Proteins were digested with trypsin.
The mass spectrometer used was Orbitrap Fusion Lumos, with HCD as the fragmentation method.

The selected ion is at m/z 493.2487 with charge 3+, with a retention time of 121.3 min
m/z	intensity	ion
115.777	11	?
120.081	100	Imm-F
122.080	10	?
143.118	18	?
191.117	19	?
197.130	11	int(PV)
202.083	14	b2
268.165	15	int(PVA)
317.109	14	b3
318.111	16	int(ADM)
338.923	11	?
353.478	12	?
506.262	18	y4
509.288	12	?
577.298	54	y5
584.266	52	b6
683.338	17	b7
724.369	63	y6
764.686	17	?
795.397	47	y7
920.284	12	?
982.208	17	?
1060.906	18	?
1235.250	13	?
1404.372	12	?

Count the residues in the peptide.
Its length is 14 residues.

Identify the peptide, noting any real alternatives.
#1 SNDPVAVAFADMLK | 99%

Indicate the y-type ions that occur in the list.
y4, y5, y6 and y7.

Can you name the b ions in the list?
b2, b3, b6 and b7.

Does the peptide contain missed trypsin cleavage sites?
Count: 0.